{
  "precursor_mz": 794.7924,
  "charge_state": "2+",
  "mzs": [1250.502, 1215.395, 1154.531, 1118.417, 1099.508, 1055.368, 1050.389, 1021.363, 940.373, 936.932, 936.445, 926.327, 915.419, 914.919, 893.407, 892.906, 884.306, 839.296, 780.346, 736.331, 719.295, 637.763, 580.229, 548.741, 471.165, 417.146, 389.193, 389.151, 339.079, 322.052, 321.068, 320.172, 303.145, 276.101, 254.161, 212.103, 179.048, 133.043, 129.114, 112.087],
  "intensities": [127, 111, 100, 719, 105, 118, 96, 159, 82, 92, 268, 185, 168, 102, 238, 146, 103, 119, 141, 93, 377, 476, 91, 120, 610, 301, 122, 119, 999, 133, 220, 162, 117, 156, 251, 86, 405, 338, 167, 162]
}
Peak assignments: 179.048 is y1 | 339.079 is y2 | 884.306 is y7 | 1021.363 is y8 | 1118.417 is y9 | 637.763 is y10++ | 719.295 is y11++ | 471.165 is b3 | 1050.389 is b8 | 1250.502 is b10 | 321.068 is y2-H2O | 254.161 is RP internal | 320.172 is YR internal | 580.229 is PHC[+57.0215]GQ internal | 112.087 is R-NH3 immonium | 129.114 is R immonium | 133.043 is C(cam) immonium
Candidates:
  C[+47.9847]YRPHC[+57.0215]GQSLC[+57.0215]C[+57.0215], probable
Modifications: trioxidation on C1, carbamidomethylation on C6, carbamidomethylation on C11 and carbamidomethylation on C12
Chemical formula: C60H93N21O22S4
Calculated mass: 1587.5687 Da
Backbone bonds with an ion: 8 of 11
From protein: Keratin-associated protein 4-4 (KRTAP4-4, Q9BYR3)
Protein positions: 155-166
Measured neutral mass: 1587.570 Da

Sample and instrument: The analysed material came from Homo sapiens. Recorded for this sample: material: laser-microdissected glomeruli from FFPE kidney allograft biopsy. Digested with trypsin. Instrument used: Orbitrap Fusion Lumos.